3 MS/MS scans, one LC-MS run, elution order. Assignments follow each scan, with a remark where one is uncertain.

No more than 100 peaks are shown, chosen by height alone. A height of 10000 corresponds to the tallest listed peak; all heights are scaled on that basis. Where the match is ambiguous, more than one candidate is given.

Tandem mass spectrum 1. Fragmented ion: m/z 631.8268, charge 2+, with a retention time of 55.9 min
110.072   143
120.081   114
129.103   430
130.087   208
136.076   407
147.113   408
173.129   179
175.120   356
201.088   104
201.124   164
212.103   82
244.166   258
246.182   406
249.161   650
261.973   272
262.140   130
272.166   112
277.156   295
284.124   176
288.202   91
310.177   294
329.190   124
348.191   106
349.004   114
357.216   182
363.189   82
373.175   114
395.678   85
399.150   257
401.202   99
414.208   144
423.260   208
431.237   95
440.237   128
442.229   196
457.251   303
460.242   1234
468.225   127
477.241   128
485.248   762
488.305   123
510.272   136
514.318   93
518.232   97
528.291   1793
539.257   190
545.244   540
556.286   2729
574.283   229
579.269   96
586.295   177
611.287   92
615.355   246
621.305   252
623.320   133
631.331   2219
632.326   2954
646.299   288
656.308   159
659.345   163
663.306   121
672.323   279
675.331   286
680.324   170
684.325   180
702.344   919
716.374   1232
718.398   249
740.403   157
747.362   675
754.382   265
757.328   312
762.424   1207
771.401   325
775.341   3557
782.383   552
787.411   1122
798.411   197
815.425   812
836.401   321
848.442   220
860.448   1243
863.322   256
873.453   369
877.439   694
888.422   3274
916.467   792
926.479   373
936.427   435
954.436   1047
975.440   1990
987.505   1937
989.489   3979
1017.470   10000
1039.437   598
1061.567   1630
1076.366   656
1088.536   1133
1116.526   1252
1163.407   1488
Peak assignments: 129.103 -> y1-H2O, 130.087 -> y1-NH3, 147.113 -> y1, 246.182 -> y2, 357.216 -> y3-H2O, 488.305 -> y4, 545.244 -> b4, 646.299 -> b5, 718.398 -> y6, 757.328 -> b6-H2O, 775.341 -> b6, 815.425 -> y7-H2O, 888.422 -> b7, 1017.470 -> b8, 1088.536 -> a9, 1116.526 -> b9
Sequence: C(+57.02)RIDTELEVK 0.99
Modified residues: carbamidomethylation on C1 | Calculated mass: 1261.6336 Da | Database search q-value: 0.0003 | Observed mass: 1261.639 Da | Stretches of unproven order: C1-D4

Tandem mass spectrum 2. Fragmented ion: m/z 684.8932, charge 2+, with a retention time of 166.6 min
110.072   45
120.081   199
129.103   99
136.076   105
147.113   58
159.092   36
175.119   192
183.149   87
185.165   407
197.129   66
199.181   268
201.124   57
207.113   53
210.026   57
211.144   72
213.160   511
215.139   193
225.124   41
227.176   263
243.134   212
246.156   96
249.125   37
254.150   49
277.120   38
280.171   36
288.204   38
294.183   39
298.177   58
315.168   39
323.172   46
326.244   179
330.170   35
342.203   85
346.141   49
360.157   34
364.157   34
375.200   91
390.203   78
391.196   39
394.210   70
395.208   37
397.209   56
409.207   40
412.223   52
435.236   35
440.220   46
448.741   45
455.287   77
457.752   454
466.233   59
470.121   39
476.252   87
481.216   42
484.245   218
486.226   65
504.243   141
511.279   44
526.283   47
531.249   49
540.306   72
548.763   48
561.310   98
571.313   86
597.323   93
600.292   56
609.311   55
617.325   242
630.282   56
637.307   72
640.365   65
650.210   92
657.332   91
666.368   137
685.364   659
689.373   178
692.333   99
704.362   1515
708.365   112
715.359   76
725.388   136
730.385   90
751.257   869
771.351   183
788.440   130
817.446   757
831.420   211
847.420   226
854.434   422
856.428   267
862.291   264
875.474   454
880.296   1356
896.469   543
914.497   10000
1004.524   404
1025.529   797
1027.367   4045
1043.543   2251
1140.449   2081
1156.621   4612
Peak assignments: 175.119 -> y1, 183.149 -> int PL-CO, 185.165 -> a2, 201.124 -> int LS, 211.144 -> int PL, 213.160 -> b2, 215.139 -> int LE-CO, 225.124 -> int LE-H2O, 243.134 -> int LE, 246.156 -> y2, 298.177 -> int PLS, 326.244 -> b3, 342.203 -> int VLE, 375.200 -> y3, 448.741 -> y8-H2O 2+, 455.287 -> b4, 457.752 -> y8 2+, 486.226 -> y4-H2O, 504.243 -> y4, 540.306 -> int PLSLE, 600.292 -> y5-NH3, 617.325 -> y5, 704.362 -> y6, 817.446 -> y7, 914.497 -> y8, 1025.529 -> y9-H2O, 1043.543 -> y9, 1156.621 -> y10
Sequence: LVLEPLSLEEAR 0.99
Modified residues: none | Calculated mass: 1367.7660 Da | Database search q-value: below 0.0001 | Observed mass: 1367.772 Da | Stretches of unproven order: L1-V2

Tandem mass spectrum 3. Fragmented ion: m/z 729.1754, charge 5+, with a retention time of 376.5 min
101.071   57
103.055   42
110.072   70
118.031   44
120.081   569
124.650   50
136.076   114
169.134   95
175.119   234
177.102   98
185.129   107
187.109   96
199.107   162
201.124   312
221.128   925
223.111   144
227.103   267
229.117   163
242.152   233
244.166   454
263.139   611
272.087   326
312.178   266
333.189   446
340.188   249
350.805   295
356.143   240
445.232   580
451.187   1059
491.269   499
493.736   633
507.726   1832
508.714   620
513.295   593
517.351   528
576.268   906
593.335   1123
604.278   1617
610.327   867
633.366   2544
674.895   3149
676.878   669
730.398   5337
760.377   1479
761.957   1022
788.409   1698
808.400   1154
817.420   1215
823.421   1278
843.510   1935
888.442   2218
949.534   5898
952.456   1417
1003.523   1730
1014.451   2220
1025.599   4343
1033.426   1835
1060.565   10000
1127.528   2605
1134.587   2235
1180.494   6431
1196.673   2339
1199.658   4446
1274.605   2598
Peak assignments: 101.071 -> immonium Q, 110.072 -> immonium H, 120.081 -> immonium F, 136.076 -> immonium Y, 175.119 -> y1, 221.128 -> a2, 312.178 -> y2, 340.188 -> int PEI, 604.278 -> y4, 788.409 -> y6, 1003.523 -> y17-NH3 2+, 1060.565 -> y18 2+, 1199.658 -> y10
Sequence: TFPGDRPSC(+57.02)MLLFPEISPFHIGQLLALYEHR 0.60
Observed mass: 3640.841 Da

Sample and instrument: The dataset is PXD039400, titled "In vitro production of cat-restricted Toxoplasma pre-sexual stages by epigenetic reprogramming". The study's record names Homo sapiens and Toxoplasma gondii RH. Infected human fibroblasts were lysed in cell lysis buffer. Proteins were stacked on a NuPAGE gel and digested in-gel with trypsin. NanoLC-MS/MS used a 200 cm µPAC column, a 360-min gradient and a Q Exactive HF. For digestion, trypsin was used. These spectra were measured on Q Exactive HF.